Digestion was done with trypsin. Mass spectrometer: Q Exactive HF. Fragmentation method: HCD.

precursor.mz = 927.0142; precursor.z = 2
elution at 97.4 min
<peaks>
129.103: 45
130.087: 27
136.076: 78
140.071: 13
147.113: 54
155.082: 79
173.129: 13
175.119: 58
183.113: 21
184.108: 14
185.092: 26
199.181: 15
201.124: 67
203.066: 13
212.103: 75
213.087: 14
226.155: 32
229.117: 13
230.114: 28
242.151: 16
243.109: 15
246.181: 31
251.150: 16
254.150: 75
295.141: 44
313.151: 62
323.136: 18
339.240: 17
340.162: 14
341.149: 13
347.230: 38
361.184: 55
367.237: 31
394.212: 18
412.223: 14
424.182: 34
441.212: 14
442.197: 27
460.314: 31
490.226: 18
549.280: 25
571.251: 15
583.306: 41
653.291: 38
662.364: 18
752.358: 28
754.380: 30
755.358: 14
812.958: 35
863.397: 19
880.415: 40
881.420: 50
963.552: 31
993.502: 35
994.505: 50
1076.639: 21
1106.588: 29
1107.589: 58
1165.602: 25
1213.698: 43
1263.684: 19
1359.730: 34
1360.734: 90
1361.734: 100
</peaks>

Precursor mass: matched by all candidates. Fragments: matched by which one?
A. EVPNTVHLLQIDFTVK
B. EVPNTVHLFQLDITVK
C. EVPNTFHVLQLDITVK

B fits best.

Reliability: 0.99
Fragment matches:
* 147.11 = y1
* 246.18 = y2
* 347.23 = y3
* 460.31 = y4
* 963.55 = y8
* 1076.64 = y9
* 1213.70 = y10
* 812.96 = y14++
* 229.12 = b2
* 1165.60 = b10
* 583.31 = b10++
* 129.10 = y1-H2O
* 130.09 = y1-NH3
* 201.12 = a2
* 295.14 = PNT-H2O internal
* 313.15 = PNT internal
* 412.22 = VPNT internal
* 549.28 = PNTVH internal
* 662.36 = PNTVHL internal